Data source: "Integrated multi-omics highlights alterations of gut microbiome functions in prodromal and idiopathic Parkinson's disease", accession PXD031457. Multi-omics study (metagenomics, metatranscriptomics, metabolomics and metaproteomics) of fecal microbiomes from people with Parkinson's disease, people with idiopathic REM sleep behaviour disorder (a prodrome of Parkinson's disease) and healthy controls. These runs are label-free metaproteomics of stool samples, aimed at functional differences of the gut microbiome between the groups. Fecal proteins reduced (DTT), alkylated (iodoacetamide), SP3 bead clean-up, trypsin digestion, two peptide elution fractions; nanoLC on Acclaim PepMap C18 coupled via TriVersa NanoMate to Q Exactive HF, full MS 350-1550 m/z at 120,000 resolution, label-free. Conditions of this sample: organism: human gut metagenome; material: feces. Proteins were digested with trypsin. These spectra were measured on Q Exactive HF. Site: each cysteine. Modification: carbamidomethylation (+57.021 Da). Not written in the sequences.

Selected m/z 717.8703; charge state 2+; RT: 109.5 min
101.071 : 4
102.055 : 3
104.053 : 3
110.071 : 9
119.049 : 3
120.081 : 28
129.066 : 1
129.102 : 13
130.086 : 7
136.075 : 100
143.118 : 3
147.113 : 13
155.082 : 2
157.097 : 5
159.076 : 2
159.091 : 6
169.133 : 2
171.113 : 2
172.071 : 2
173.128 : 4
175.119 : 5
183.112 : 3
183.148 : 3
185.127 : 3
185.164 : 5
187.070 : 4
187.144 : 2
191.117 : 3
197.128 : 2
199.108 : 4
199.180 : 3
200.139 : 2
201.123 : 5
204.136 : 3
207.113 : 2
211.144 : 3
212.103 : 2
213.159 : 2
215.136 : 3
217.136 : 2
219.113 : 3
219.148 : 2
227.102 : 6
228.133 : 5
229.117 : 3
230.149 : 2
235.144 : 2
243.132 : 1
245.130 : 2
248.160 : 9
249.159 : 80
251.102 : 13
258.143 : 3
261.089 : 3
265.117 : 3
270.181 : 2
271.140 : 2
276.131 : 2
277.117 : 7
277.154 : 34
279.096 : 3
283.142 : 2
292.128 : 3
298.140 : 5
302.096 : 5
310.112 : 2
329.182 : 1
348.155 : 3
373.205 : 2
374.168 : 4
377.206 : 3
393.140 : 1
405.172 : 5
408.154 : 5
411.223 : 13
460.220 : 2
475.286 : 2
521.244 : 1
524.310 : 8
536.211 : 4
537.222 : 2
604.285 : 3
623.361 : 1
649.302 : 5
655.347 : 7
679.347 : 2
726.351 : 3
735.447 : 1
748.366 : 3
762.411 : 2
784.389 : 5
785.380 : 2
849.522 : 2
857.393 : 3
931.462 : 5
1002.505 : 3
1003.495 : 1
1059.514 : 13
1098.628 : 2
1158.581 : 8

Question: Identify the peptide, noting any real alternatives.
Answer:
1) YLVGAFEMLYTK, 99%

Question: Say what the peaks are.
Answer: [(101.07, "int. GA-CO"), (102.06, "imm. E"), (104.05, "imm. M"), (120.08, "imm. F"), (129.07, "int. GA"), (129.10, "y1-H2O"), (130.09, "y1-NH3"), (136.08, "imm. Y"), (147.11, "y1"), (157.10, "int. VG"), (185.16, "int. LV-CO"), (191.12, "int. AF-CO"), (213.16, "int. LV"), (217.14, "int. ML-CO"), (219.11, "int. AF"), (228.13, "int. VGA"), (230.15, "y2-H2O"), (245.13, "int. ML"), (248.16, "y2"), (249.16, "a2"), (261.09, "int. EM"), (265.12, "int. YT"), (270.18, "int. LVG"), (277.12, "int. FE"), (277.15, "b2"), (348.16, "int. AFE"), (411.22, "y3"), (521.24, "int. FEML"), (524.31, "y4"), (655.35, "y5"), (784.39, "y6"), (931.46, "y7"), (1002.51, "y8"), (1059.51, "y9"), (1158.58, "y10")]